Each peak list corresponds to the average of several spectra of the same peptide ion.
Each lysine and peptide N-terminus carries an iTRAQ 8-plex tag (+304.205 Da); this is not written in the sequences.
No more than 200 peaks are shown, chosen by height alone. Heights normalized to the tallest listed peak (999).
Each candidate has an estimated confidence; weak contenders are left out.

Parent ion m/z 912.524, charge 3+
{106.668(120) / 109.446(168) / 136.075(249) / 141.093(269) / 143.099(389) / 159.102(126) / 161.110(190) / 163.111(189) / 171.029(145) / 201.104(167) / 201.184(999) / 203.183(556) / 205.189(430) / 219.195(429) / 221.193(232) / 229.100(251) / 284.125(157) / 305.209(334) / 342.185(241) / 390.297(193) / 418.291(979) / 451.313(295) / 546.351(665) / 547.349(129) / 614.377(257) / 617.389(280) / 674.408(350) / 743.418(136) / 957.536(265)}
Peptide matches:
#1 IQAGPADKPMIYVEYK - 0.99
Molecular formula: C105[13C]21H203N28[15N]3O33S; Calculated mass: 2734.5496 Da; Share of listed intensity explained: 51%; Backbone bonds with an ion: 7 of 15; Source protein: Heat shock 70 kDa protein 1 (HSP70-1, P22953); Location: 97-112
Assignments: 136.075 -> immonium Y, 201.104 -> internal-PM-28, 229.100 -> internal-PM, 284.125 -> internal-PAD, 305.209 -> whole tag, 342.185 -> internal-PMI, 390.297 -> a1, 418.291 -> b1, 451.313 -> y1, 546.351 -> b2, 547.349 -> b2 13C, 614.377 -> y2, 617.389 -> b3, 674.408 -> b4, 743.418 -> y3

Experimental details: The sample under study is from Arabidopsis thaliana. Fragmentation by HCD.